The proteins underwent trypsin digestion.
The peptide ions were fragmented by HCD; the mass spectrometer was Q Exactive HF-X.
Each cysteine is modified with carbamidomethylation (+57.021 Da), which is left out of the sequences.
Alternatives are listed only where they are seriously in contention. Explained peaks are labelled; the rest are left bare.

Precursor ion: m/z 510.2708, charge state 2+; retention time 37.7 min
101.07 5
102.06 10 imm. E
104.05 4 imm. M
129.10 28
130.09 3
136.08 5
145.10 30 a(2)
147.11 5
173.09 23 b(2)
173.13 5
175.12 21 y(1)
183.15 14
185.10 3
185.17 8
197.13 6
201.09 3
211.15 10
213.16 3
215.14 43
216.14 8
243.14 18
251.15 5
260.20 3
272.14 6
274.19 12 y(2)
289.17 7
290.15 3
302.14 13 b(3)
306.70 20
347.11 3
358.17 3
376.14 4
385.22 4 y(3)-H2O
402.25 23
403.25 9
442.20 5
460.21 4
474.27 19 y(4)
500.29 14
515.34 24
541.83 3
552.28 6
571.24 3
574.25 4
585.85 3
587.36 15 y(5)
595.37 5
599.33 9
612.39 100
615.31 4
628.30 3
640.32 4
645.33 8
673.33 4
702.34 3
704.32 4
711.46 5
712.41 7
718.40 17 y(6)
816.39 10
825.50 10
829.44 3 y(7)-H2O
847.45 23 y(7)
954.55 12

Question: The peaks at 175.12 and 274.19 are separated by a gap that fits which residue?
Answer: The residue mass of valine (V) is 99.07, which matches the gap of 99.07.

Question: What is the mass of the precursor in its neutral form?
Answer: M = (m/z − 1.00728) × 2 = 1018.527 Da.

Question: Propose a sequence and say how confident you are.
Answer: TAEMIAEVR, 99%
Looks chimeric with: LEDSKENVPLINR, 3+, precursor 509.62. Ions: b(2) 243.14, y(2) 289.17, b(3) 358.17, y(3) 402.25, y(4) 515.34, y(5) 612.39, b(6) 702.34, y(6) 711.46, b(7) 816.39, y(7) 825.50, y(8) 954.55